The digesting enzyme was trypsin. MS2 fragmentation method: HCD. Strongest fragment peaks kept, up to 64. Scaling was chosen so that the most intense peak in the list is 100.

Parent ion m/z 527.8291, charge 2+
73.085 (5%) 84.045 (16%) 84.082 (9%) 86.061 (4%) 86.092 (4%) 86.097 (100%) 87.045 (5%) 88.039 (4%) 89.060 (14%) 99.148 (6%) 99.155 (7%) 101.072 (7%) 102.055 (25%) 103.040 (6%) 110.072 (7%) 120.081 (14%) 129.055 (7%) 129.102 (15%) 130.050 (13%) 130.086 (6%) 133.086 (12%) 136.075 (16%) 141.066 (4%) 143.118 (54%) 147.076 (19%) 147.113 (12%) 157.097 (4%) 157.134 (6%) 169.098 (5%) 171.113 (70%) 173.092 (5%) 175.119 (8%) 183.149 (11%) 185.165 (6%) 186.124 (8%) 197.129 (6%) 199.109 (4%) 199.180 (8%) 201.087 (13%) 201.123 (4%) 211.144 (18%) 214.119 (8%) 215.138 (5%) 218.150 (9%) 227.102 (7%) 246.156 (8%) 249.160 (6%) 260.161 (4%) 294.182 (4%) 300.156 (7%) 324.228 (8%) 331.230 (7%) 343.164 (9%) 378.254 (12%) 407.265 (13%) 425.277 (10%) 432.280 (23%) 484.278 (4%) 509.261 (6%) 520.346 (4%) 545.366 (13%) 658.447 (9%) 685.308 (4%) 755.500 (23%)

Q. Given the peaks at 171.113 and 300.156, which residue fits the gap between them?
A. The match is glutamate (E): gap 129.043, residue mass 129.043.

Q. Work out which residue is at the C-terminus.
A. The residue is lysine (K).

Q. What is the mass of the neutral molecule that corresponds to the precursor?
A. First m/z − 1.00728, then × 2: 1053.644 Da.

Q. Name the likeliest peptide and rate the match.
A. VAEPLITLAK [confident]

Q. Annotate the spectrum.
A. {"84.045": "imm(E-H2O)", "84.082": "imm(K-NH3)", "86.097": "imm(L/I)", "102.055": "imm(E)", "129.102": "y(1)-H2O", "130.086": "y(1)-NH3", "143.118": "a(2)", "147.113": "y(1)", "171.113": "b(2)", "173.092": "internal AE-CO", "183.149": "internal PL-CO", "197.129": "internal IT-H2O", "199.109": "internal EP-CO", "201.087": "internal AE", "201.123": "y(2)-NH3", "211.144": "internal PL", "215.138": "internal IT", "218.150": "y(2)", "227.102": "internal EP", "300.156": "b(3)", "324.228": "internal PLI", "331.230": "y(3)", "378.254": "y(7) 2+", "425.277": "internal PLIT", "432.280": "y(4)", "545.366": "y(5)", "658.447": "y(6)", "755.500": "y(7)"}

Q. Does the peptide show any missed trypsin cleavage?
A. Missed cleavages: none.

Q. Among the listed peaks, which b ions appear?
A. b2 and b3.